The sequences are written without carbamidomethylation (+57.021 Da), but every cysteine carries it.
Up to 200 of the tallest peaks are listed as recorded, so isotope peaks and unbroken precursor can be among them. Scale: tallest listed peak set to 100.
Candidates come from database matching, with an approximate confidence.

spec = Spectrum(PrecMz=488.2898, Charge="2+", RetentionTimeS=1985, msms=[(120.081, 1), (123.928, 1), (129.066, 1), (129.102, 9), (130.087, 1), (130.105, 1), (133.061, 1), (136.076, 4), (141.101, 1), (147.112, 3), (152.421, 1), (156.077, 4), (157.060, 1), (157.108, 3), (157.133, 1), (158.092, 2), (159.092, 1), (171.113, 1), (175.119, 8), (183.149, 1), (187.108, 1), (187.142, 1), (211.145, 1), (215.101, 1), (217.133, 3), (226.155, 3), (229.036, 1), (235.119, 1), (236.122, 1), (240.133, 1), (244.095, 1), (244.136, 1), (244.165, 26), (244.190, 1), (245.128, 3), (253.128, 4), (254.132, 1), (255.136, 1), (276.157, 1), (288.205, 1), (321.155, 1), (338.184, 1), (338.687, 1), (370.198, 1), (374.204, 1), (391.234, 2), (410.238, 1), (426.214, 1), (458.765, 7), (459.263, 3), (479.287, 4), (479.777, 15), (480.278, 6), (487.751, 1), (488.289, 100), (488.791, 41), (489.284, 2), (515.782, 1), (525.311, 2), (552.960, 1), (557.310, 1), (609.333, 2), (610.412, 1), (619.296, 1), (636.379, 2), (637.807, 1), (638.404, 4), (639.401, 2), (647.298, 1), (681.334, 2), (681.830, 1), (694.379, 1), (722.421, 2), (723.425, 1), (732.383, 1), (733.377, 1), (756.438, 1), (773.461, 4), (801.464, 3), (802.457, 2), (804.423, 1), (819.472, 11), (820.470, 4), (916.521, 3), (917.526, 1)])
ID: RPLSALYR (0.99)
Modified residues: none
Calculated mass: 974.5661 Da
Cleavages seen: 6 of 7
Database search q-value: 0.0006
Source protein: RNA-binding Raly-like protein (RALYL, Q86SE5)
Location: 104-111
Taxon: Homo sapiens
Matched peaks: 488.289 (p²⁺); 488.791 (p²⁺ M+1); 479.777 (p-NH3²⁺); 819.472 (y7); 175.119 (y1); 480.278 (p-NH3²⁺ M+1); 638.404 (b6); 479.287 (p-H2O²⁺); 136.076 (immonium Y); 773.461 (a7); 820.470 (y7 M+1); 801.464 (b7); 157.108 (y1-H2O); 609.333 (y5); 802.457 (y7-NH3); 158.092 (y1-NH3); 722.421 (y6); 525.311 (b5); 639.401 (b6 M+1); 321.155 (y2-NH3); 410.238 (y7²⁺); 723.425 (y6 M+1); 338.184 (y2)

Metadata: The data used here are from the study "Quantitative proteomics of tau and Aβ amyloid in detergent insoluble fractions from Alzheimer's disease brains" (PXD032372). organism=Homo sapiens. Experimental condition: material: frontal cortex; clinical group: Alzheimer's disease. Proteins were proteolysed with trypsin. Spectra from Orbitrap Eclipse, fragmentation method HCD.